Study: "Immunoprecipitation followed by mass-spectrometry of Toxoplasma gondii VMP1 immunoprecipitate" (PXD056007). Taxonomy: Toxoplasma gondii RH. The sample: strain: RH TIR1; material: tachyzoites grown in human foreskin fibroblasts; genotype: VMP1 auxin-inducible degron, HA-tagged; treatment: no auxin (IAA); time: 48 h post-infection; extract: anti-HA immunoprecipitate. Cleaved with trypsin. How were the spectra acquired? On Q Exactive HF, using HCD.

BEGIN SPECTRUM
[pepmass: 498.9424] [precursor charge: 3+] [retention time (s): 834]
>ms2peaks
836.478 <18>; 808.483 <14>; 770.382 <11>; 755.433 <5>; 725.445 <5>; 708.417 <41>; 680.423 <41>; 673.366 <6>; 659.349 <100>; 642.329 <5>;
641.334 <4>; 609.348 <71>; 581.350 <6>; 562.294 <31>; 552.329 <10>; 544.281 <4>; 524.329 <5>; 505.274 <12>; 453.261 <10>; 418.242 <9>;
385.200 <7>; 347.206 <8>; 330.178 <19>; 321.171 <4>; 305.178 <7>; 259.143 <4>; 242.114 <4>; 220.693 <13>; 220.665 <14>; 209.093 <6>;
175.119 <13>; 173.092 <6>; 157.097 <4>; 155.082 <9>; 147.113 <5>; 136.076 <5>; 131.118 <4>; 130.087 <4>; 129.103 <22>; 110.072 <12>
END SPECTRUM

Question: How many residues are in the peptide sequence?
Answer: 15 residues long.

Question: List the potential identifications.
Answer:
1) RPQAVGVQPGSAATR (very strong, 99%)

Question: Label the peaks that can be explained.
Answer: 129.10 [internal VG-CO] | 155.08 [internal PG] | 157.10 [internal VG] | 173.09 [internal AT] | 175.12 [y1] | 242.11 [internal PGS] | 259.14 [y2-NH3] | 305.18 [b6^2+] | 321.17 [y7-H2O^2+] | 330.18 [y7^2+] | 347.21 [y3] | 385.20 [y8-H2O^2+] | 418.24 [y4] | 453.26 [b4] | 505.27 [y5] | 524.33 [a5] | 544.28 [y6-H2O] | 552.33 [b5] | 562.29 [y6] | 581.35 [a6] | 609.35 [b6] | 641.33 [y7-H2O] | 642.33 [y7-NH3] | 659.35 [y7] | 680.42 [a7] | 708.42 [b7] | 770.38 [y8-NH3] | 808.48 [a8] | 836.48 [b8]

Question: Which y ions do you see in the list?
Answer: y1, y3, y4, y5, y6 and y7.

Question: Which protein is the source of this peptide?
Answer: non-specific serine/threonine protein kinase (BN1205_013410, A0A0F7UR53), residues 143 to 157.